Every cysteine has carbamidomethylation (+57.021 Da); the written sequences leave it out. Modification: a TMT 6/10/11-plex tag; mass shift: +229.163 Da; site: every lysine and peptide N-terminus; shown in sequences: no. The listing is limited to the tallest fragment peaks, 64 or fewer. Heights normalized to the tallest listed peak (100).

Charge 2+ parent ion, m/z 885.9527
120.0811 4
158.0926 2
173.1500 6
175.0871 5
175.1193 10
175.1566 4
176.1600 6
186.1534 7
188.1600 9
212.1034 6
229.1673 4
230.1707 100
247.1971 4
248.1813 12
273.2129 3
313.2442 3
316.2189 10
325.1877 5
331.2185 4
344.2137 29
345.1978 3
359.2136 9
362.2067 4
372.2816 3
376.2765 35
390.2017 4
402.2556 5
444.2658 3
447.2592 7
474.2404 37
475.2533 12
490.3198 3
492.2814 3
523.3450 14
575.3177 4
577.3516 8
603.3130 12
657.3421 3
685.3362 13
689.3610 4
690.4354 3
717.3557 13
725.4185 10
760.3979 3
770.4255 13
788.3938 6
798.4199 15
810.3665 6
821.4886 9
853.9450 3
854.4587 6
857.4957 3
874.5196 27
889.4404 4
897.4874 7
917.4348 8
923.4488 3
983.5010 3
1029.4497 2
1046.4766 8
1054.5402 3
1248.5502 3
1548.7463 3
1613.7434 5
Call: NMQNAEEW(+15.99)FK
Assignment confidence: probable, 90%
Modifications: oxidation on W8
Monoisotopic mass: 1769.8813 Da
Precursor mass error: +5.4 ppm
Share of listed intensity explained: 51%
Protein's organism: Mus musculus
Residues whose order the peaks leave open: none
Fragment annotation:
| m/z | ion |
|---|---|
| 120.0811 | imm F |
| 230.1707 | cleaved tag |
| 316.2189 | a1 |
| 344.2137 | b1 |
| 376.2765 | y1 |
| 447.2592 | a2 |
| 475.2533 | b2 |
| 523.3450 | y2 |
| 575.3177 | a3 |
| 603.3130 | b3 |
| 689.3610 | a4 |
| 717.3557 | b4 |
| 725.4185 | y3 |
| 760.3979 | a5 |
| 788.3938 | b5 |
| 854.4587 | y4 |
| 889.4404 | a6 |
| 917.4348 | b6 |
| 983.5010 | y5 |
| 1029.4497 | b7-NH3 |
| 1046.4766 | b7 |
| 1054.5402 | y6 |
| 1248.5502 | b8 |

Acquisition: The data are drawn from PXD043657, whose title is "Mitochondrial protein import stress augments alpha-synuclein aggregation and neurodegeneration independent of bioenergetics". Sample: Mus musculus. The proteins were cleaved with trypsin. For these measurements the instrument was Orbitrap Fusion Lumos.